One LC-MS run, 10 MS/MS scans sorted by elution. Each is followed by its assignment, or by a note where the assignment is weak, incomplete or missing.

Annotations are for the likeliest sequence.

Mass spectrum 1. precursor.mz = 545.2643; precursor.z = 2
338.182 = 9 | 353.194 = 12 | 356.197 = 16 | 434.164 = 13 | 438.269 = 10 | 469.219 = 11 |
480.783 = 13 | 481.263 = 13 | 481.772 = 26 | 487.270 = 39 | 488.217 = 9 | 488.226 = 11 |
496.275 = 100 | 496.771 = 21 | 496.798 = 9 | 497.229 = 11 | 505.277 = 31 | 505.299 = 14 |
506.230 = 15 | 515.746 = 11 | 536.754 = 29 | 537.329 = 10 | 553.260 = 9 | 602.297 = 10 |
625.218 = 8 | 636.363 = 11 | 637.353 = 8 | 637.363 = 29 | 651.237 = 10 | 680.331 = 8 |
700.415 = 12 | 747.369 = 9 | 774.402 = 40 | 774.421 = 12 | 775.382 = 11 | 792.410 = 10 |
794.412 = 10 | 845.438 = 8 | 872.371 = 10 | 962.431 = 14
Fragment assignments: 353.194 (y6-98^2), 356.197 (b4-98), 496.275 (p-98^2), 536.754 (p-17^2), 636.363 (y5), 792.410 (y7-98), 872.371 (y7-18)
Top hit: KASS[Phospho]PNLHR
Conf.: 85%
Alternatives: nothing close
Modifications: phosphorylation on S4

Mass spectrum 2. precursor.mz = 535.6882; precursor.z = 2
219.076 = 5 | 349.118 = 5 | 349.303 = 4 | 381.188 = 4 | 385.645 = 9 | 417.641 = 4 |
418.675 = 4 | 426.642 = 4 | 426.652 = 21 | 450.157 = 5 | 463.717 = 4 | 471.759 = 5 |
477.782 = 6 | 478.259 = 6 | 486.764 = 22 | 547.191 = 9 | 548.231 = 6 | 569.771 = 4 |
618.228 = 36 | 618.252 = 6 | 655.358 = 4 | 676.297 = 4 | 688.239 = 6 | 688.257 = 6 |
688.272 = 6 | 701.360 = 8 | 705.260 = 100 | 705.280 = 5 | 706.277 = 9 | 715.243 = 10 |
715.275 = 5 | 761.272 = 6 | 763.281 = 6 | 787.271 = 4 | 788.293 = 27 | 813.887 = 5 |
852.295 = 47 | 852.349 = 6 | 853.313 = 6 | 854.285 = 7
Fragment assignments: 417.641 (y6-18^2), 426.652 (y6^2), 547.191 (y3), 618.228 (y4), 688.239 (y5-17), 705.260 (y5), 788.293 (y6-64), 852.295 (y6)
Top hit: SMM[Oxidation]SAY[Phospho]ER
Conf.: 99%
Alternatives: nothing close
Modifications: oxidation on M3 and phosphorylation on Y6 | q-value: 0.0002

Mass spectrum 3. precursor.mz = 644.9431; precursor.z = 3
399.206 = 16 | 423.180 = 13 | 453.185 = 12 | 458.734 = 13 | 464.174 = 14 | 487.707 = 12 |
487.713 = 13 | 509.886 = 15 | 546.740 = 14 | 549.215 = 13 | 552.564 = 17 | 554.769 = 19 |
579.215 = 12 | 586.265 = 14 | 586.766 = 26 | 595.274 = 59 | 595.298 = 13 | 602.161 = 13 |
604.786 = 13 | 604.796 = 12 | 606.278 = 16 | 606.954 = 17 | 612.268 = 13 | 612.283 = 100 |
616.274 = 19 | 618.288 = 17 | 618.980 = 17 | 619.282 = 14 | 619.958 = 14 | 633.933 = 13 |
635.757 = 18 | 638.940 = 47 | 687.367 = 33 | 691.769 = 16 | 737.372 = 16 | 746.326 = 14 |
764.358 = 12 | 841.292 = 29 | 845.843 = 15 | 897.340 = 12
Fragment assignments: 453.185 (b8-17^2), 612.283 (p-98^3), 638.940 (p-18^3), 737.372 (b7-18), 746.326 (y5)
Top hit: RSSLSSHS[Phospho]HQSQIY[Phospho]R
Conf.: 15%
Alternatives: RSSLSS[Phospho]HSHQSQIY[Phospho]R 5%; RSSLSS[Phospho]HSHQS[Phospho]QIYR 5%; RSSLSSHS[Phospho]HQS[Phospho]QIYR 5%

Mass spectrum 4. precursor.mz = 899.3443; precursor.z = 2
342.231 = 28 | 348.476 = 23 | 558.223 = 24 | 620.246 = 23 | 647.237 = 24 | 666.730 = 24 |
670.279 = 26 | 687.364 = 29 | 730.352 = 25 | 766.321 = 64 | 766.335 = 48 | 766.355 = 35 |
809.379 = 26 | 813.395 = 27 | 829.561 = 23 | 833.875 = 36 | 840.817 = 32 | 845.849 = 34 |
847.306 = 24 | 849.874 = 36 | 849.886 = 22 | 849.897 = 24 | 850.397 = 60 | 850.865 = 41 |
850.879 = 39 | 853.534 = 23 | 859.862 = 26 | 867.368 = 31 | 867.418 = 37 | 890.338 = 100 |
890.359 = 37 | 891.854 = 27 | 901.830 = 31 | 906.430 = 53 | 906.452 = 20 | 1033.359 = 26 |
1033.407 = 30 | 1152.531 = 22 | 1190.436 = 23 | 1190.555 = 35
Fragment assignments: 766.335 (y6), 867.368 (y7), 890.338 (p-18^2)
Top hit: DGYGS[Phospho]PHHTPPY[Phospho]GPR
Conf.: 30%
Alternatives: DGYGS[Phospho]PHHT[Phospho]PPYGPR 10%; DGYGSPHHT[Phospho]PPY[Phospho]GPR 5%

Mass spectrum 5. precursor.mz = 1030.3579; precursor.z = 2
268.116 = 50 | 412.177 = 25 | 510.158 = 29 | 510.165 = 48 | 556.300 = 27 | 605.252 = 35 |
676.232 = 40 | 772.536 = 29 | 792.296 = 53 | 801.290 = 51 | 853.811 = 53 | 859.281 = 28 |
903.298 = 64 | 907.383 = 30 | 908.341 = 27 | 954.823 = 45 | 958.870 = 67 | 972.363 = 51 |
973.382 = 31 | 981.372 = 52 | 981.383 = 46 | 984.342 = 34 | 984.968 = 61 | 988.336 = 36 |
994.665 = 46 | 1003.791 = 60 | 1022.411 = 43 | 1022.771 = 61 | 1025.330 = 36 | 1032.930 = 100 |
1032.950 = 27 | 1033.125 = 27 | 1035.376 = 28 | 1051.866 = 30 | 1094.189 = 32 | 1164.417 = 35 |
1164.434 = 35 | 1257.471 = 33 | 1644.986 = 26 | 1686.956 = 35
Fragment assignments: 412.177 (b5-98), 510.158 (b5), 605.252 (y5), 853.811 (y15-98^2), 859.281 (y14^2), 981.372 (p-98^2), 1025.330 (b9), 1035.376 (y9), 1164.434 (y10)
Top hit: GPTSS[Phospho]PC[Carbamidomethyl]EEEGDEGEEDR
Conf.: 85%
Alternatives: nothing close
Modifications: phosphorylation on S5 and carbamidomethylation on C7

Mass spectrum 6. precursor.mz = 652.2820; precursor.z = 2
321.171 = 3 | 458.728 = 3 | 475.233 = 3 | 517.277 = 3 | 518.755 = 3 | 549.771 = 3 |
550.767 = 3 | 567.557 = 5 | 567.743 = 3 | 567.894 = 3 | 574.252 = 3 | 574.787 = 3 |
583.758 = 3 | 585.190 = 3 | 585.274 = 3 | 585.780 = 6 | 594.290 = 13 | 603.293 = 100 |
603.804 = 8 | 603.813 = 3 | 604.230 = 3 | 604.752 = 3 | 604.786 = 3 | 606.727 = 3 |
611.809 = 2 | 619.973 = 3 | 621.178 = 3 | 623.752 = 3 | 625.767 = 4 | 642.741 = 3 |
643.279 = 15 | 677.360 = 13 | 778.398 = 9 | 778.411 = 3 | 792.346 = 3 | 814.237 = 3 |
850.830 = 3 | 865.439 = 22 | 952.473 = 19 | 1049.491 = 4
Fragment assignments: 603.293 (p-98^2), 643.279 (p-18^2), 677.360 (y7), 778.411 (y8), 865.439 (y9), 952.473 (y10)
Top hit: S[Phospho]PSSSTGSIASSR
Conf.: 85%
Alternatives: SPS[Phospho]SSTGSIASSR 5%
Modifications: phosphorylation on S1 | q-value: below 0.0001

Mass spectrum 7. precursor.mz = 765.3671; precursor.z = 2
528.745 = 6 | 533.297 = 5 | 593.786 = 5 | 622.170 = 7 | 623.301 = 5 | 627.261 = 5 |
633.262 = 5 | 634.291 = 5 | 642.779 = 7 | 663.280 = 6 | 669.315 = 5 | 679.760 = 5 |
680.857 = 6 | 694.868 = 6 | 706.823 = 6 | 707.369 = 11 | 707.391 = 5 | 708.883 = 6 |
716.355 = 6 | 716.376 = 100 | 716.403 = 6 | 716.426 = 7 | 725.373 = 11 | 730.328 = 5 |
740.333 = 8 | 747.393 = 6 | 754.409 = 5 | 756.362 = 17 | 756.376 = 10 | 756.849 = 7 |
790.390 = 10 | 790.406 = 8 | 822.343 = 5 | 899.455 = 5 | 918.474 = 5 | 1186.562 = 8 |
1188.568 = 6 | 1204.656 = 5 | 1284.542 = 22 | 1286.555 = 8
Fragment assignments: 533.297 (y5), 593.786 (b11-98^2), 642.779 (b11^2), 716.376 (p-98^2), 740.333 (b6), 756.362 (p-18^2), 756.849 (p-17^2), 790.390 (y7), 899.455 (b8-98), 1186.562 (b11-98), 1284.542 (b11)
Top hit: TLTRTS[Phospho]QETADVK
Conf.: 35%
Alternatives: T[Phospho]LTRTSQETADVK 25%; TLT[Phospho]RTSQETADVK 20%; TLTRT[Phospho]SQETADVK 10%

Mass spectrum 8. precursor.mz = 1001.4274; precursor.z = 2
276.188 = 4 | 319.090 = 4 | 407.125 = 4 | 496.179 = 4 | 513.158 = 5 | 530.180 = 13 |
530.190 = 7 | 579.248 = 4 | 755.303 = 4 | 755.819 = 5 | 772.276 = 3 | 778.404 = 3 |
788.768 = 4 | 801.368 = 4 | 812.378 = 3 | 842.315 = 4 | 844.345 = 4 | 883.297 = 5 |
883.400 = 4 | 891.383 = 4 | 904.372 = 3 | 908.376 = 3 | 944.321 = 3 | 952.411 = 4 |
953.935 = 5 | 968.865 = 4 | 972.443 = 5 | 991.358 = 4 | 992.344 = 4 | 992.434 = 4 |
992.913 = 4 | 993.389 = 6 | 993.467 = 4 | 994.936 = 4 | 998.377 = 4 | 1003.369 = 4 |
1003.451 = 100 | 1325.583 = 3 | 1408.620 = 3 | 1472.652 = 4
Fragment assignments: 513.158 (b5-17), 530.180 (b5), 755.303 (b7), 891.383 (y7), 992.434 (p-18^2), 992.913 (p-17^2), 998.377 (b9), 1325.583 (b12), 1408.620 (b13-18), 1472.652 (y12)
Top hit: DDGNQPQDQITITGY[Phospho]EK
Conf.: 70%
Alternatives: DDGNQPQDQITIT[Phospho]GYEK 15%

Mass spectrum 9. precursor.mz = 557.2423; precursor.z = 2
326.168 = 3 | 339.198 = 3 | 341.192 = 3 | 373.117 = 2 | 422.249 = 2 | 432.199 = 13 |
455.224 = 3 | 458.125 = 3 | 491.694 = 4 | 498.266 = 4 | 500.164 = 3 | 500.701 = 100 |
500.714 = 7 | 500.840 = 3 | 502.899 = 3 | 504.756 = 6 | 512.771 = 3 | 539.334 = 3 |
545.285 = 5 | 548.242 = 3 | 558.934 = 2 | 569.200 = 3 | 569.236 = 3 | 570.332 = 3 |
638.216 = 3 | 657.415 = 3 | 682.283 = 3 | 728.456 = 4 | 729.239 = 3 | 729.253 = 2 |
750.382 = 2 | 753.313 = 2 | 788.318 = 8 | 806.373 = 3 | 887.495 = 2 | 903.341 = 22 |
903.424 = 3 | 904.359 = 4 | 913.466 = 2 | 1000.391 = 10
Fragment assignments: 326.168 (b3), 432.199 (y3), 491.694 (y7-18^2), 500.701 (y7^2), 545.285 (y4), 548.242 (p-18^2), 569.200 (b4), 682.283 (b5), 788.318 (y5), 903.341 (y6), 1000.391 (y7)
Top hit: LPDY[Phospho]IC[Carbamidomethyl]PR
Conf.: 99%
Alternatives: nothing close
Modifications: phosphorylation on Y4 and carbamidomethylation on C6 | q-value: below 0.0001

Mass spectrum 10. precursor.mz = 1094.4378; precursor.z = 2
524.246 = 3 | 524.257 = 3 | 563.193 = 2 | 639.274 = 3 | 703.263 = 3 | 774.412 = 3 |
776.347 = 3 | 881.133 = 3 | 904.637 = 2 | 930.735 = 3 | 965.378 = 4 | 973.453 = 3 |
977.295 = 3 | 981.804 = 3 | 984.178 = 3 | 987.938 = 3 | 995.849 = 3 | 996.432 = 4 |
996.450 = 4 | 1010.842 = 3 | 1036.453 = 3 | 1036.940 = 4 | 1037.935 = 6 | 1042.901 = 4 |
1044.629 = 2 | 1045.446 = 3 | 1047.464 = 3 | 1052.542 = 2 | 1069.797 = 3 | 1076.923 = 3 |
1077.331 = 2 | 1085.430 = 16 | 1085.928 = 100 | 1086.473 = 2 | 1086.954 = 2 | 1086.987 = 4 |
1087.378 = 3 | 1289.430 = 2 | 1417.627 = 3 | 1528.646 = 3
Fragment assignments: 524.246 (y4), 639.274 (y5), 1045.446 (p-98^2), 1077.331 (b9-17), 1085.430 (p-18^2), 1085.928 (p-17^2)
Top hit: QTRS[Phospho]SGS[Phospho]ETEQVVDFSDR
Conf.: 10%
Alternatives: QTRSS[Phospho]GS[Phospho]ETEQVVDFSDR 10%; QTRS[Phospho]S[Phospho]GSETEQVVDFSDR 10%; QTRS[Phospho]SGSET[Phospho]EQVVDFSDR 5%

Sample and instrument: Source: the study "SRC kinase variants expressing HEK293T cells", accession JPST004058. Taxon: Homo sapiens. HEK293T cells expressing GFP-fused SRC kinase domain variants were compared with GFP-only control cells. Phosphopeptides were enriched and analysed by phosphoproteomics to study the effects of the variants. Recorded for this sample: strain: HEK293T; material: cell lysate; extract: TiO2 phosphopeptide enrichment. The proteins were cleaved with trypsin.